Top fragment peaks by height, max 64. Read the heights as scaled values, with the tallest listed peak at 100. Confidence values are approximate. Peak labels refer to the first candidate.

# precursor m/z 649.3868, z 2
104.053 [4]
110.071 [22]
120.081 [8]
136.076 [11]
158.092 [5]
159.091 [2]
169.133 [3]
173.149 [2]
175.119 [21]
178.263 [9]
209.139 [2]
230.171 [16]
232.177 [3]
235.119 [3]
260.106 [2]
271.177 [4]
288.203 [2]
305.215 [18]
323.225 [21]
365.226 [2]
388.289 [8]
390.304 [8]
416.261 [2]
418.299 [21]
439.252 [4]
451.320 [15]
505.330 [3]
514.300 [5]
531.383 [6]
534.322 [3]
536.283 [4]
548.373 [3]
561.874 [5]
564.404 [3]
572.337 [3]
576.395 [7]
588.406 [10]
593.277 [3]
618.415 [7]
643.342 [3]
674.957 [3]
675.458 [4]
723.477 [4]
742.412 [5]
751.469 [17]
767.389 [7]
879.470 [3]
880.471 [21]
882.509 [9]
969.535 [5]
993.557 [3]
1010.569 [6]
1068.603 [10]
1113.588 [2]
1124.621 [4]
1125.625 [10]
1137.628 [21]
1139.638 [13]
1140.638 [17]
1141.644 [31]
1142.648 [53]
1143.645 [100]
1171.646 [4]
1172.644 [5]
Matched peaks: y1 = 175.119, y2 = 288.203, y3 = 416.261, y6 = 767.389, y7 = 880.471, b1 = 418.299, b2 = 531.383, b3 = 588.406, b4 = 751.469, b5 = 882.509, b6 = 1010.569, y1-NH3 = 158.092, y2-NH3 = 271.177, a1 = 390.304, a4 = 723.477, imm M = 104.053, imm Y = 136.076, whole tag = 305.215
Match: (tmtpro)-ILGYMQLR (99%)
PTMs: a TMTpro tag on the N-terminus
Elemental formula: C53[13C]7H101N13[15N]2O14S
Theoretical neutral mass: 1296.7549 Da
Precursor mass error: +3.2 ppm
Intensity explained: 28%
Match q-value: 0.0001

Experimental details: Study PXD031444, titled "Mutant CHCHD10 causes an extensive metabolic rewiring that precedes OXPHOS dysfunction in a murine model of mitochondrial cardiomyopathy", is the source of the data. The material is from Mus musculus. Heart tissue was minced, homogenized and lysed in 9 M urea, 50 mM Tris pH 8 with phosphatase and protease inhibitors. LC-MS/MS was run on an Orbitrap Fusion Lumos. The sample was digested using trypsin. Instrument and fragmentation method: Orbitrap Fusion Lumos, HCD.